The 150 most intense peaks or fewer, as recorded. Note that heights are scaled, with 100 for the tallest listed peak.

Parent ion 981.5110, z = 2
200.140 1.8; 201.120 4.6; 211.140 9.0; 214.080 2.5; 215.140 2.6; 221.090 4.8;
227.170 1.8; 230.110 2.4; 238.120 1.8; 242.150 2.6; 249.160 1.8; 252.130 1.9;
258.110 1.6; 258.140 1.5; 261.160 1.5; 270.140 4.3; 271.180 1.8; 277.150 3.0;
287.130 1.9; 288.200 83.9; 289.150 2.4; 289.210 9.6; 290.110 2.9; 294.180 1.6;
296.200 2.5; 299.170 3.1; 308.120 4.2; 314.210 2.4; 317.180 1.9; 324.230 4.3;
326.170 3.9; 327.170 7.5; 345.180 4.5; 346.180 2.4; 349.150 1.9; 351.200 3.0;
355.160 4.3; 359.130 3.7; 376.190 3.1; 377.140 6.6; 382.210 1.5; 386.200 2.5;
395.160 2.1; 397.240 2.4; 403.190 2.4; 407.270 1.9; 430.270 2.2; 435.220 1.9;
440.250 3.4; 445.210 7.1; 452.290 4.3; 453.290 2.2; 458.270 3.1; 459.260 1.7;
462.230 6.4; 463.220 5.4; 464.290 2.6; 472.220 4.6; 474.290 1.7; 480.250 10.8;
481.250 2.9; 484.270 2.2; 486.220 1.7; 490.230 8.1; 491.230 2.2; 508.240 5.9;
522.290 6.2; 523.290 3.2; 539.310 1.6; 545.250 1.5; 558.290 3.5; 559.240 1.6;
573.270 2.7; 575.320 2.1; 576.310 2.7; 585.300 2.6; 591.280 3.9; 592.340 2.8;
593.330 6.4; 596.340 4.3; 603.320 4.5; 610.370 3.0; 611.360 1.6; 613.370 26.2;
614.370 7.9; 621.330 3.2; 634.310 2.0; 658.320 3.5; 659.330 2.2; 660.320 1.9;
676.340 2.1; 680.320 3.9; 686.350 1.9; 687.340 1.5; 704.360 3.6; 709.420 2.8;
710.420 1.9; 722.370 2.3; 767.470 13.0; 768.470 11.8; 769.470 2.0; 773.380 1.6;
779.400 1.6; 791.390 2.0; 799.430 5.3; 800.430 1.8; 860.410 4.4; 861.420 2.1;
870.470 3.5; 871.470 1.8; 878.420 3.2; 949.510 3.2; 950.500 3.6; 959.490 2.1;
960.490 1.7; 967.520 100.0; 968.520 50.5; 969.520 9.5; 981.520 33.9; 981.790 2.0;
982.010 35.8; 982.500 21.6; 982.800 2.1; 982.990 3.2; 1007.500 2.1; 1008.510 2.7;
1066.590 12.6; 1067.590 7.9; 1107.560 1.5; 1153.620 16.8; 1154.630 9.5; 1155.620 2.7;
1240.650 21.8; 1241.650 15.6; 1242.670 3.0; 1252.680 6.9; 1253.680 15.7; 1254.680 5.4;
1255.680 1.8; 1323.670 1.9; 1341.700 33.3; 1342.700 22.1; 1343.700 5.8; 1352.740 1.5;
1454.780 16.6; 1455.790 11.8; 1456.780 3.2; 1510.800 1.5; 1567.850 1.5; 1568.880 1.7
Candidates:
- YGSSLLTSSVPAGEPLDIR [99%]
PTMs: none | Precursor mass error: -1.6 ppm | Share of listed intensity explained: 58% | Backbone bonds with an ion: 13 of 18 | Observed mass: 1961.007 Da | Termini: one end was not made by the enzyme | Residues whose order the peaks leave open: Y1-G2, G13-E14, P15-D17, I18-R19
Ions assigned: 215.140 internal-LT, 221.090 b2+, 258.110 internal-AGE, 271.180 y2-NH3+, 288.200 y2+, 290.110 b3-H2O+, 308.120 b3+, 314.210 internal-SLL, 326.170 internal-PLD, 355.160 internal-PAGE, 377.140 b4-H2O+, 386.200 y3-NH3+, 395.160 b4+, 484.270 y9++, 490.230 b5-H2O+, 491.230 b5-H2O+ iso1, 508.240 b5+, 593.330 a6+, 596.340 y5-NH3+, 603.320 b6-H2O+, 613.370 y5+, 614.370 y5+ iso1, 621.330 b6+, 704.360 b7-H2O+, 722.370 b7+, 791.390 b8-H2O+, 799.430 y7+, 800.430 y7+ iso1, 870.470 y8+, 871.470 y8+ iso1, 878.420 b9-H2O+, 949.510 y9-H2O+, 950.500 y9-NH3+, 967.520 y9+, 968.520 y9+ iso1, 969.520 y9+ iso2, 1066.590 y10+, 1067.590 y10+ iso1, 1153.620 y11+, 1154.630 y11+ iso1, 1240.650 y12+, 1241.650 y12+ iso1, 1323.670 y13-H2O+, 1341.700 y13+, 1342.700 y13+ iso1, 1343.700 y13+ iso2, 1454.780 y14+, 1455.790 y14+ iso1, 1567.850 y15+

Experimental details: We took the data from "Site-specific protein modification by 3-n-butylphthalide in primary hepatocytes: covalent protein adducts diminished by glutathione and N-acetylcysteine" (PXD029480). Sample species: Rattus norvegicus. Digestion: trypsin. Measurements were performed with Q Exactive HF-X as the instrument.